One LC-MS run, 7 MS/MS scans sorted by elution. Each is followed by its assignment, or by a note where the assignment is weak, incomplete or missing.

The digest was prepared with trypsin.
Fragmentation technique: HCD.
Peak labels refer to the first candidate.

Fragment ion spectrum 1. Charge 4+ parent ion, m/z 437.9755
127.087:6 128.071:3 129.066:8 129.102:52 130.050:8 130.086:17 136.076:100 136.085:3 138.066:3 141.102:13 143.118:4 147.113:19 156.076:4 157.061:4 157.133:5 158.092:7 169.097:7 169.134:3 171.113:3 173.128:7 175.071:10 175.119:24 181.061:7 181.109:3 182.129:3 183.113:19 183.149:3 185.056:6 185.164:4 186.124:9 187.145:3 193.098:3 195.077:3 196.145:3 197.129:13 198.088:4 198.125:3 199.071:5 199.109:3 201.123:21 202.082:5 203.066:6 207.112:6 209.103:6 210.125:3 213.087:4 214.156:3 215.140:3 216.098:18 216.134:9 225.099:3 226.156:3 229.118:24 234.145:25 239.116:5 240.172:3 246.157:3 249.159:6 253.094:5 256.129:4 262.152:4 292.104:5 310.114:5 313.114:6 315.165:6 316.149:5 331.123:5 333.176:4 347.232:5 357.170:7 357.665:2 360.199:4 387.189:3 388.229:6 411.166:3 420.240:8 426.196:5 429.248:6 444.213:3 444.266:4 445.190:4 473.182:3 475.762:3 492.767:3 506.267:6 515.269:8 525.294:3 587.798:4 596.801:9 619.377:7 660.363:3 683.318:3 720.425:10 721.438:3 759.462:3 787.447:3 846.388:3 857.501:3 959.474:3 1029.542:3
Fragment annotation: y1 147.113; y2 234.145; y3 347.232; y5 619.377; y6 720.425; y7^2 429.248; y9 1029.542; y9^2 515.269; y10^2 596.801; b2 229.118; b3 316.149; b4 444.213; y1-18 129.102; y1-17 130.086; y2-18 216.134; y7-18^2 420.240; y9-18^2 506.267; y10-18^2 587.798; b4-18 426.196; a2 201.123; GDH internal 310.114; DSQ-18 internal 313.114; DSQ internal 331.123; imm. Y 136.076
Top candidate: LDSQIYGDHTSK(cam)ISK
Estimated confidence: likely

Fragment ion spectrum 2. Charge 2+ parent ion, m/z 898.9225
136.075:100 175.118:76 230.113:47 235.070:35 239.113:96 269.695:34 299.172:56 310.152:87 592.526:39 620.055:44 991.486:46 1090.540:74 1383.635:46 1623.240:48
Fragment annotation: y1 175.118; y10 991.486; y11 1090.540; b2 230.113; imm. Y 136.075
Top candidate: TQQGYEVTGDTVSNAAR
Estimated confidence: very likely
PTMs: none
Monoisotopic mass: 1795.8337 Da
Share of listed intensity explained: 41%
Cleavages seen: 4 of 16
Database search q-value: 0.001

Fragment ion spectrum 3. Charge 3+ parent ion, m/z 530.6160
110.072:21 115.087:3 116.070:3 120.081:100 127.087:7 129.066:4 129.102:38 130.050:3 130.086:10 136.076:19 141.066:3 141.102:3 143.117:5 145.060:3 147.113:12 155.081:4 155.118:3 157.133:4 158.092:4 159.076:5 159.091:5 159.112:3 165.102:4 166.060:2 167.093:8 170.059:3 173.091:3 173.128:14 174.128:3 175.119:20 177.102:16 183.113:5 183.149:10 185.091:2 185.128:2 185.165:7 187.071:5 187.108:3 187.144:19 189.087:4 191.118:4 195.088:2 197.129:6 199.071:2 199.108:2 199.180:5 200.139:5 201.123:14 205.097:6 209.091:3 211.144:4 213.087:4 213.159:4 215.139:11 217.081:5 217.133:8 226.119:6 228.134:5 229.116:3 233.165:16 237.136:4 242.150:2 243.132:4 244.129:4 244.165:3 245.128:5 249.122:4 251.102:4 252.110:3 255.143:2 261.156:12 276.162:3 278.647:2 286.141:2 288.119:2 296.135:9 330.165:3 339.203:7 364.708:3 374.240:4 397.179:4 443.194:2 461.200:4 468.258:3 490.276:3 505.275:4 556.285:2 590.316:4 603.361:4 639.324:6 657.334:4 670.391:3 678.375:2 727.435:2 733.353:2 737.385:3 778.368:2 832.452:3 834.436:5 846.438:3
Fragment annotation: y1 147.113; y2 261.156; y3 374.240; y5 590.316; y6 737.385; y7 834.436; b1 205.097; b4 556.285; b4^2 278.647; b5 657.334; y1-18 129.102; y1-17 130.086; y2-17 244.129; b5-18 639.324; a1 177.102; SEI internal 330.165; PFSE internal 461.200; imm. H 110.072; imm. F 120.081
Top candidate: (cam)-FITHTVPFSEINK
Estimated confidence: likely

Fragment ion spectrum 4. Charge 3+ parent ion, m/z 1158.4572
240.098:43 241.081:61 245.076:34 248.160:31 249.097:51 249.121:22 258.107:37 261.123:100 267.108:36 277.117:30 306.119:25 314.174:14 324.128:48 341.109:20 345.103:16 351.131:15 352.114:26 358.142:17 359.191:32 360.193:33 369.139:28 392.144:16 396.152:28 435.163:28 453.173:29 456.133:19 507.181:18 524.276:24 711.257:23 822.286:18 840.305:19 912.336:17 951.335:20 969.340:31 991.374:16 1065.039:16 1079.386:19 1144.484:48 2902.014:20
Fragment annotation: y2 248.160; y4 524.276; y9 1144.484; b2 324.128; b3 453.173; b5 711.257; b6 840.305; b7 969.340; y3-18 359.191; b2-18 306.119; b3-18 435.163; b6-18 822.286; b7-18 951.335; b8-18 1079.386; DND internal 345.103; PYV internal 360.193; FED internal 392.144; HEE internal 396.152
Top candidate: (cam)-EHEEEEEQEQEEDENPYVFEDNDFETK
Estimated confidence: long shot

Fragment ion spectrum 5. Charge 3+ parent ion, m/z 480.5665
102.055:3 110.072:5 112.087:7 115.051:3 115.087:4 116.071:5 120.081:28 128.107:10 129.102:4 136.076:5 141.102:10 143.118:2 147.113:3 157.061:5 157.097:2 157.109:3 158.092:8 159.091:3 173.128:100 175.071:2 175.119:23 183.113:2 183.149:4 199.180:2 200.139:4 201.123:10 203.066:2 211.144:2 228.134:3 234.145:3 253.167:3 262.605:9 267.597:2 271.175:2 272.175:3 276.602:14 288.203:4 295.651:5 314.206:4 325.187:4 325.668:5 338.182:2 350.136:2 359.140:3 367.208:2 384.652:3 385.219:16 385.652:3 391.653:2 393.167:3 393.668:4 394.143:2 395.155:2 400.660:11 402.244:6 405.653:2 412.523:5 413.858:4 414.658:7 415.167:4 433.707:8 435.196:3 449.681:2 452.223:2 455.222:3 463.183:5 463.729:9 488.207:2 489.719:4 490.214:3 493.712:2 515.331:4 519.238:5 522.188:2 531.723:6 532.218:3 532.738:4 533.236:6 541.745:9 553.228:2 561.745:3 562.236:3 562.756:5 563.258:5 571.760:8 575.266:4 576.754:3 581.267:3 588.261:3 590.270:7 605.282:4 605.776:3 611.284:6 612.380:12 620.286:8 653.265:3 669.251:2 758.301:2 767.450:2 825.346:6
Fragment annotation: y1 175.119; y2 288.203; y3 402.244; y4 515.331; y5 612.380; y9^2 571.760; y10^2 620.286; y10^3 413.858; b2 201.123; y1-18 157.109; y1-17 158.092; y2-17 271.175; y3-17 385.219; y8-18^2 519.238; y9-18^2 562.756; y10-18^2 611.284; b2-18 183.113; a2 173.128; LP-28 internal 183.149; IN-28 internal 200.139; LP internal 211.144; IN internal 228.134; PIN internal 325.187; imm. E 102.055; imm. R-17 112.087; imm. F 120.081; y9-18^2+i 563.258
Top candidate: SLPSEFEPINLR + a calcium ion in place of two protons (+37.947 Da) (site open)
Estimated confidence: very likely

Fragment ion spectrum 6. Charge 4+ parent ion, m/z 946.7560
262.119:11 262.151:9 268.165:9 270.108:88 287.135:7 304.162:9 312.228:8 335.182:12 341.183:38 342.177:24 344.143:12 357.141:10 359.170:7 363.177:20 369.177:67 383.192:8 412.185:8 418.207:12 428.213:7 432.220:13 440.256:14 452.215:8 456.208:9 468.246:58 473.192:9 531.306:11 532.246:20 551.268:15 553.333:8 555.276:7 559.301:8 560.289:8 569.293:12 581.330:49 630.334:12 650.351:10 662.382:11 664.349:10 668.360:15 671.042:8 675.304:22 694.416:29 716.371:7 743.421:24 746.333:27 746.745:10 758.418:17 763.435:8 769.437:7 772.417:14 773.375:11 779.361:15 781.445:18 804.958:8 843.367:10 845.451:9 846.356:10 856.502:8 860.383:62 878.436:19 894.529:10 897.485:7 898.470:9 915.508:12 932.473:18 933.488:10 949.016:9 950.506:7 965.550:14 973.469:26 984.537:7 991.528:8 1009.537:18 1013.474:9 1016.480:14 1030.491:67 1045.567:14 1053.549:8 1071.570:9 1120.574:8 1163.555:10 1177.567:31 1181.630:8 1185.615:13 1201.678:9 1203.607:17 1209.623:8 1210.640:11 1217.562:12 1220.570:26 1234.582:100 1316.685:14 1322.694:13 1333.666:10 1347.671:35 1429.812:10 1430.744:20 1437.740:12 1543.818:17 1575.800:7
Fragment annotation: y2 304.162; y3 418.207; y4 532.246; y5 675.304; y6 746.333; y7 860.383; y8 973.469; y9 1030.491; y10 1177.567; y11 1234.582; y12 1347.671; b6 569.293; b7 668.360; b8 781.445; b9 894.529; y2-17 287.135; y7-17 843.367; y9-17 1013.474; y11-17 1217.562; b5-18 452.215; b7-18 650.351; b8-18 763.435; GFG internal 262.119; PVA internal 268.165; PGD internal 270.108; VVI internal 312.228; NLN internal 342.177; SPGD internal 357.141; PAGH internal 363.177; PGDV internal 369.177; PGDVV internal 468.246; PVAITA internal 553.333; PAGHPV internal 559.301; PGDVVI internal 581.330
Top candidate: LSPGDVVIIPAGHPVAITASSNLNLLGFGINAE(me)NNER
Estimated confidence: toss-up

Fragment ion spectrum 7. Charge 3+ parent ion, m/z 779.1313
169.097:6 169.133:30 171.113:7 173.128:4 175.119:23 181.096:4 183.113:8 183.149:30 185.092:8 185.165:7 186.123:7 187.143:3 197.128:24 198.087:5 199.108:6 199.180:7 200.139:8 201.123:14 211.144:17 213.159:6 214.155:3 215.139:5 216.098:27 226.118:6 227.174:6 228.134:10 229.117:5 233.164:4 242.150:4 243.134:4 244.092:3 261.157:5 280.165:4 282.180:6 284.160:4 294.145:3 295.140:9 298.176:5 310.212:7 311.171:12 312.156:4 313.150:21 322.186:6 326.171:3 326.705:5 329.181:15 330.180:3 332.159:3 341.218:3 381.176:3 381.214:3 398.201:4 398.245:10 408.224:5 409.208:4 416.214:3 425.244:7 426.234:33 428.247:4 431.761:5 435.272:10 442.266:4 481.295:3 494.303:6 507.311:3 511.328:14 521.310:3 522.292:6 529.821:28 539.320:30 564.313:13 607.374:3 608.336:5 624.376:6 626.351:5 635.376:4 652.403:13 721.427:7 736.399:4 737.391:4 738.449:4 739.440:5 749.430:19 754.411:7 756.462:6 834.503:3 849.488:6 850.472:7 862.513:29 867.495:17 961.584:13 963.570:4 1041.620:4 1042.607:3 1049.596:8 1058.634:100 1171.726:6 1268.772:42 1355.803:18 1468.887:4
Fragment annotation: y1 175.119; y2 322.186; y3 435.272; y4 564.313; y5 749.430; y6 862.513; y6^2 431.761; y7 961.584; y7^2 481.295; y8 1058.634; y8^2 529.821; y9 1171.726; y10 1268.772; y11 1355.803; y12 1468.887; b2 211.144; b4 426.234; b5 539.320; b6 652.403; b7 739.440; b8 867.495; b4-18 408.224; b4-17 409.208; b5-18 521.310; b5-17 522.292; b6-17 635.376; b7-18 721.427; b8-18 849.488; b8-17 850.472; b10-18 1049.596; a2 183.149; PV-28 internal 169.133; PT-28 internal 171.113; LS-28 internal 173.128; PT-18 internal 181.096; LS-18 internal 183.113; SP internal 185.092; VL-28 internal 185.165; PV internal 197.128; TN-18 internal 198.087; PT internal 199.108; IL-28 internal 199.180; NI-28 internal 200.139; LS internal 201.123; VL internal 213.159; QI-28 internal 214.155; EI-28 internal 215.139; TN internal 216.098; IL internal 227.174; NI internal 228.134; IF-28 internal 233.164; QI internal 242.150; EI internal 243.134; IF internal 261.157; ISP-18 internal 280.165; PTN-18 internal 295.140; ISP internal 298.176; LPV internal 310.212; TNI-18 internal 311.171; PTN internal 313.150; TNI internal 329.181; NIL internal 341.218; SQIS internal 416.214; LK(cam)E internal 428.247; TNIL internal 442.266; PVLK(cam)E internal 624.376; PTNILS internal 626.351
Top candidate: LPTNILSQISPLPVLK(cam)EIFR
Estimated confidence: likely